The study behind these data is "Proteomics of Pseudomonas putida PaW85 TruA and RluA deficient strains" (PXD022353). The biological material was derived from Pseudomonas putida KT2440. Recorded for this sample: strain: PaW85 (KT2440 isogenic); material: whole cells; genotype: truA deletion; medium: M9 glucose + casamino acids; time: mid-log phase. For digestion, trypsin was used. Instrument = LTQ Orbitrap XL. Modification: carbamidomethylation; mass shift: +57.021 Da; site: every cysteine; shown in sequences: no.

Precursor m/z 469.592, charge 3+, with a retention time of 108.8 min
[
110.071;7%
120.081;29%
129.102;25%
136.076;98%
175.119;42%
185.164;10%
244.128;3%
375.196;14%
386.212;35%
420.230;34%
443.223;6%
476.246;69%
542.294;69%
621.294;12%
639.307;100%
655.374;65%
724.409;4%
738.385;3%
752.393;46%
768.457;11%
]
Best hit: KDAAGVILYTAER 99%
Formula: C62H103N17O20 | Intensity explained: 78% | Backbone bonds with an ion: 8 of 12 | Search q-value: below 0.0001 | Taxon: Pseudomonas putida | Residues whose order the peaks leave open: K1-D2, A3-G5, A11-E12
Ions assigned:
| m/z | ion |
|---|---|
| 136.08 | imm(Y) |
| 175.12 | y1 |
| 244.13 | b2 |
| 375.20 | y3 |
| 443.22 | b5 |
| 476.25 | y4 |
| 542.29 | b6 |
| 621.29 | y5-H2O |
| 639.31 | y5 |
| 655.37 | b7 |
| 752.39 | y6 |
| 768.46 | b8 |